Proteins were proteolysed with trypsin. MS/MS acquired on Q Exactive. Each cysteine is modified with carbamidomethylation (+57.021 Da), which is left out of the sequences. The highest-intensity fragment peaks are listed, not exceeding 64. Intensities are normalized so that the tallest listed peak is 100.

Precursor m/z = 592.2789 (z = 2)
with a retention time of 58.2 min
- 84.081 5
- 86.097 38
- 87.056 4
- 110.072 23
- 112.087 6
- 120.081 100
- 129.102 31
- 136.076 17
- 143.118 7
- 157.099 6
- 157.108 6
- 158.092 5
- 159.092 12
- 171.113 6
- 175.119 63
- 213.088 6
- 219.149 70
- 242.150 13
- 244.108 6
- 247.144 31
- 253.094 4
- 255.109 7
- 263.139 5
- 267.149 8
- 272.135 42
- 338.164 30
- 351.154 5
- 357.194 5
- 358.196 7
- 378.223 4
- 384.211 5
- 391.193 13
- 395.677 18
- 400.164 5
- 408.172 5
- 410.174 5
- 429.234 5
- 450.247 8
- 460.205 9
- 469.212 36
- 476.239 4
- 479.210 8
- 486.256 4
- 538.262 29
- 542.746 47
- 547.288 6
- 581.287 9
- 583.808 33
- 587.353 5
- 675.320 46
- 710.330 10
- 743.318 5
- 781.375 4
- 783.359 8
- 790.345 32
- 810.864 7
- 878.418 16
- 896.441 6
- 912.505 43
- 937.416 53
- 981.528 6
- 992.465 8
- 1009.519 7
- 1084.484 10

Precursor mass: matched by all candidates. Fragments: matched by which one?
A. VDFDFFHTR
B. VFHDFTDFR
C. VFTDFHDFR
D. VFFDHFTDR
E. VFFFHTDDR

D, namely VFFDHFTDR.

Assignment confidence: secure
Marked peaks:
| m/z | ion |
|---|---|
| 110.07 | imm H |
| 112.09 | imm R-NH3 |
| 120.08 | imm F |
| 157.11 | y1-H2O+ |
| 158.09 | y1-NH3+ |
| 175.12 | y1+ |
| 219.15 | a2+ |
| 247.14 | b2+ |
| 253.09 | int DH |
| 272.14 | y2-H2O+ |
| 338.16 | y5++ |
| 391.19 | y3+ |
| 395.68 | y6++ |
| 400.16 | int FDH |
| 410.17 | int FFD |
| 460.21 | y7-H2O++ |
| 469.21 | y7++ |
| 538.26 | y4+ |
| 542.75 | y8++ |
| 675.32 | y5+ |
| 790.35 | y6+ |
| 937.42 | y7+ |
| 1084.48 | y8+ |
Likely interfering peptide: GVFENTHNPAEMGAFR (3+, m/z 592.94): b2+ 157.10, y4+ 450.25, y5+ 581.29, y6+ 710.33, y8+ 878.42, y9+ 992.47